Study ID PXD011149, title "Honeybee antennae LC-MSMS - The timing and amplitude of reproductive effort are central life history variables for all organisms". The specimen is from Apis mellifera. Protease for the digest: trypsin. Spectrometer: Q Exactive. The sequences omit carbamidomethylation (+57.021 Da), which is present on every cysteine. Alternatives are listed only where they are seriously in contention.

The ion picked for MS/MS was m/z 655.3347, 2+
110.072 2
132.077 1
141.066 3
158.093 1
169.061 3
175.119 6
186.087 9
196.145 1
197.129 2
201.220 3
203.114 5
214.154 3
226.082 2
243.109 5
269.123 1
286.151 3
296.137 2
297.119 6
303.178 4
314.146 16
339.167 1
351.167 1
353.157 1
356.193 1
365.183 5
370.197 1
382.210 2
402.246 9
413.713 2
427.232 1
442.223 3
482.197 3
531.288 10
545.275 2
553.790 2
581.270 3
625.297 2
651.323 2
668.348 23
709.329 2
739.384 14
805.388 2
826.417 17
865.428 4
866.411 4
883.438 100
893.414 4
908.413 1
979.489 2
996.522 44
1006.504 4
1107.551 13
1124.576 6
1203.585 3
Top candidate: ANQLGSAHEVQR, near certain, 99%
PTMs: none
Precursor mass error: +1.1 ppm
Bond coverage: 10 of 11
Order not fixed by the main ion series: A1-N2
Peak annotations:
883.438  y8
996.522  y9
668.348  y5
826.417  y7
314.146  b3
739.384  y6
1107.551  y10-NH3
531.288  y4
402.246  y3
186.087  b2
1124.576  y10
297.119  b3-NH3
175.119  y1
243.109  internal NQ
866.411  y8-NH3
865.428  y8-H2O
303.178  y2
169.061  b2-NH3
442.223  y8++
286.151  a3
553.790  y10-H2O++
651.323  y5-NH3
110.072  H immonium
625.297  b7-NH3
979.489  y9-NH3
296.137  b3-H2O
413.713  y7++
370.197  y6++
353.157  internal GSAH
356.193  internal NQL
158.093  a2
427.232  b4